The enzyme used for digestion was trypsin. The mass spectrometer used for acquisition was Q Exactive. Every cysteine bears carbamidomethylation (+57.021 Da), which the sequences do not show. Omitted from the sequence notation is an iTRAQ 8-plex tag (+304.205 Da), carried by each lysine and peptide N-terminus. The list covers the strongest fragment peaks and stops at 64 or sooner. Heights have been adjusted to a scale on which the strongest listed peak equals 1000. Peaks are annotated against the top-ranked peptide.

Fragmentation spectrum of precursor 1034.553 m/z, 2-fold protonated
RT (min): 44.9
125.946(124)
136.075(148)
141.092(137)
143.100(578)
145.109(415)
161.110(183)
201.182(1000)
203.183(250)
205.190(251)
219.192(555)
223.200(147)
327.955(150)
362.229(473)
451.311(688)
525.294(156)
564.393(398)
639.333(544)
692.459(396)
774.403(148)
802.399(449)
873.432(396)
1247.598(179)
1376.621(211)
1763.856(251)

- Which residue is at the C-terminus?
  It is lysine (K).

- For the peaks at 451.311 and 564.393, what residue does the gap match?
  Taking the difference yields 113.082, in agreement with leucine or isoleucine (L/I), residue mass 113.084.

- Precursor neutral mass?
  2067.091 Da = 2 × (m/z − 1.00728).

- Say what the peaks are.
  - imm(Y), 136.075
- b1, 362.229
- y1, 451.311
- b2, 525.294
- y2, 564.393
- b3, 639.333
- y4, 692.459
- a4, 774.403
- b4, 802.399
- b5, 873.432
- b8, 1247.598
- b9, 1376.621

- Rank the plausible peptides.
  GYNYATCLEGALK
Chance of being right: 0.99
Next best: none close

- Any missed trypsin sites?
  The peptide contains none.